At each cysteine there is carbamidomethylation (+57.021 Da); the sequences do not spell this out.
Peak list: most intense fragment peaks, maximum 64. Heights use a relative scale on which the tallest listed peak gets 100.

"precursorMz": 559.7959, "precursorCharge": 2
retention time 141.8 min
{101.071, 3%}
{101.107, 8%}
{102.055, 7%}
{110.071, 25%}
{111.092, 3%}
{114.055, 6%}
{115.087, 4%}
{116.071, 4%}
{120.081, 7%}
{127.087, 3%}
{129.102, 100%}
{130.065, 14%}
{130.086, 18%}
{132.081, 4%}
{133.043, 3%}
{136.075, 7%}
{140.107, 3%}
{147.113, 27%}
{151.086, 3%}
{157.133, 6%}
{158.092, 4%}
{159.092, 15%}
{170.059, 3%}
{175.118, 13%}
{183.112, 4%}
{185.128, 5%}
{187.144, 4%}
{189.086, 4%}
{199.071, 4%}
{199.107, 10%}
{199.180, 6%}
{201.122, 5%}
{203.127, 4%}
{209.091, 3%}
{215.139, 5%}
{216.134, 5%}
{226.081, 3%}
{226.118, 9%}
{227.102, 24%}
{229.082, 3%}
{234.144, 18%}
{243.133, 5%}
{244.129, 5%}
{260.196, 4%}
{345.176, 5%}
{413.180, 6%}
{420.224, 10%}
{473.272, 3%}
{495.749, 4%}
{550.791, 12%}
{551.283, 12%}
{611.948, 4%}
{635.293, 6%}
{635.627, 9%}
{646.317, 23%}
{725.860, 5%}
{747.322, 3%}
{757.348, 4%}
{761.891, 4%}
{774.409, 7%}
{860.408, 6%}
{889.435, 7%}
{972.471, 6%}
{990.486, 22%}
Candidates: {"KTDKPEWSK": "99%"}
PTMs: none
Chemical formula: C50H79N13O16
Calculated mass: 1117.5768 Da
Precursor error: +0.4 ppm
Intensity explained: 55%
Bonds covered: 7 of 8
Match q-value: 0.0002
Source protein: Bm7540 (Bm1_35060, A0A0H5SLJ5)
Location: 215-223
Annotation: {"101.107": "a1", "102.055": "immonium E", "129.102": "y1-H2O", "130.086": "y1-NH3", "147.113": "y1", "159.092": "immonium W", "216.134": "y2-H2O", "234.144": "y2", "345.176": "b3", "413.180": "int. PEW", "420.224": "y3", "473.272": "b4", "495.749": "y8++", "550.791": "precursor-H2O++", "551.283": "precursor-NH3++", "646.317": "y5", "774.409": "y6", "889.435": "y7", "972.471": "b8", "990.486": "y8"}

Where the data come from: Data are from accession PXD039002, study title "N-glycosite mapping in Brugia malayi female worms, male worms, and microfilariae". Organism(s): Brugia malayi. Sample conditions: material: whole worms; time: adult male; treatment: PNGase F deglycosylation in 18O water; extract: total tryptic peptides (no enrichment). Proteolytic enzyme: trypsin. Analysis was carried out on Q Exactive.